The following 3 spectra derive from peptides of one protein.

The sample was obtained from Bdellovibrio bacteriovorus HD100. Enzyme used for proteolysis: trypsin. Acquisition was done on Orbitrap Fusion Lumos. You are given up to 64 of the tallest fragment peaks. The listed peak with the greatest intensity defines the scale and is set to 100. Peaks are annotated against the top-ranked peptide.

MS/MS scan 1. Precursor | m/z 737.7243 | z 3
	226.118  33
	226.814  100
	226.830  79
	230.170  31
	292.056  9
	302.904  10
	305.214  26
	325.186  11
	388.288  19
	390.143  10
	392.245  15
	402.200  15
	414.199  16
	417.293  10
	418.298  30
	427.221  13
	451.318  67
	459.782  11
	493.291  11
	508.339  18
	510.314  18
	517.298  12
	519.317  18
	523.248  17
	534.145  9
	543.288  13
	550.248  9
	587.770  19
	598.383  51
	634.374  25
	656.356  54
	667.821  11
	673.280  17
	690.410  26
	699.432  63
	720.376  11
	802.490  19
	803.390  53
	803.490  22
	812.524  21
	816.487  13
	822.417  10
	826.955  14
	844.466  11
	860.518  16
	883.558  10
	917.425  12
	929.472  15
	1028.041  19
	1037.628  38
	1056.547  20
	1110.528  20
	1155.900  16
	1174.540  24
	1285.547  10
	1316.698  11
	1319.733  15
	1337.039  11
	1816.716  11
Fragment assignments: 451.318 -> y1; 598.383 -> y2; 699.432 -> y3; 812.524 -> y4; 883.558 -> y5; 1037.628 -> y7; 519.317 -> y7++; 392.245 -> b1; 493.291 -> b2; 656.356 -> b3; 803.390 -> b4; 917.425 -> b5; 1174.540 -> b7; 510.314 -> y7-H2O++; 1110.528 -> b7-CH4SO; 226.118 -> internal PGA; 390.143 -> internal M[Oxidation]NQ; 305.214 -> cleaved tag
Interpretation: [TMTpro]-STYM[Oxidation]NQEPGALTFK[TMTpro] - 99%

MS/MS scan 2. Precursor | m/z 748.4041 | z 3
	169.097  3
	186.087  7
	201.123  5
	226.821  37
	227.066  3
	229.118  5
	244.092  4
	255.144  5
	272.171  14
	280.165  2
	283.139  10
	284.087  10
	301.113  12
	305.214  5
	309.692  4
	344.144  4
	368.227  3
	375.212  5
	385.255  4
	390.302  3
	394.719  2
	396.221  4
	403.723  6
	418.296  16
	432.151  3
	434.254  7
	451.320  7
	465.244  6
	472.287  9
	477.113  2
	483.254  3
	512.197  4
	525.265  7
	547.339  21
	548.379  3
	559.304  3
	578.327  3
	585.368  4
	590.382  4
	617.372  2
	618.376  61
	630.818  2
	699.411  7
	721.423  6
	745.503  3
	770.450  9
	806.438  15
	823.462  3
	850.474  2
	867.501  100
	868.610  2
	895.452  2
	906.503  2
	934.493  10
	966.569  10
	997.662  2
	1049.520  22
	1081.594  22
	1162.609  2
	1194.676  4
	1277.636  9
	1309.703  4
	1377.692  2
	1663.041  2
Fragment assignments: 272.171 -> y2; 385.255 -> y3; 472.287 -> y4; 585.368 -> y5; 699.411 -> y6; 770.450 -> y7; 867.501 -> y8; 434.254 -> y8++; 966.569 -> y9; 1081.594 -> y10; 1194.676 -> y11; 1309.703 -> y12; 418.296 -> b1; 547.339 -> b2; 618.376 -> b3; 806.438 -> b5; 934.493 -> b6; 1049.520 -> b7; 1162.609 -> b8; 1277.636 -> b9; 255.144 -> y2-NH3; 368.227 -> y3-NH3; 850.474 -> y8-NH3; 390.302 -> a1; 590.382 -> a3; 906.503 -> a6; 169.097 -> internal PA; 186.087 -> internal GQ; 201.123 -> internal IS; 229.118 -> internal DI; 244.092 -> internal QD; 283.139 -> internal PAN; 301.113 -> internal GQD; 344.144 -> internal DID; 396.221 -> internal PANI; 432.151 -> internal MGQD; 483.254 -> internal PANIS; 305.214 -> cleaved tag
Interpretation: [TMTpro]-IEAMGQDIDVPANISLPR - 99%

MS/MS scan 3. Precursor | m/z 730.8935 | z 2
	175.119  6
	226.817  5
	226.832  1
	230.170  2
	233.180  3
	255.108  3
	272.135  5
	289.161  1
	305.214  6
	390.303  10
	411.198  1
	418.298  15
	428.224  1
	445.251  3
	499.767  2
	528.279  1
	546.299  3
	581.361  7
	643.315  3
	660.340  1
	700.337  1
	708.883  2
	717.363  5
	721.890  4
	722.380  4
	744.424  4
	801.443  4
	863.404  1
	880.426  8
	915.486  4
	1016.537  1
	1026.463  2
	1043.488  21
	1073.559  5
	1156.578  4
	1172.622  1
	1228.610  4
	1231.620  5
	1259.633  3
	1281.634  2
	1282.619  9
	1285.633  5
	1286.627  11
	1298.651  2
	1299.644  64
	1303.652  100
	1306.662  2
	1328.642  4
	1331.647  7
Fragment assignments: 175.119 -> y1; 289.161 -> y2; 445.251 -> y4; 546.299 -> y5; 660.340 -> y6; 717.363 -> y7; 880.426 -> y8; 1043.488 -> y9; 418.298 -> b1; 581.361 -> b2; 744.424 -> b3; 801.443 -> b4; 915.486 -> b5; 1016.537 -> b6; 1073.559 -> b7; 1172.622 -> b8; 272.135 -> y2-NH3; 428.224 -> y4-NH3; 643.315 -> y6-NH3; 700.337 -> y7-NH3; 863.404 -> y8-NH3; 1026.463 -> y9-NH3; 390.303 -> a1; 721.890 -> p-H2O++; 722.380 -> p-NH3++; 305.214 -> cleaved tag
Interpretation: [TMTpro]-IYYGNTGVNR - 99%

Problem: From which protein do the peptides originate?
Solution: Uncharacterized protein (Bd2683, Q6MJT5).

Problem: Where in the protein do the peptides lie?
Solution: STYMNQEPGALTFK (103-116), IEAMGQDIDVPANISLPR (174-191), IYYGNTGVNR (210-219).

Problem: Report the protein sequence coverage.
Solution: 42 of 479 residues; coverage 9%.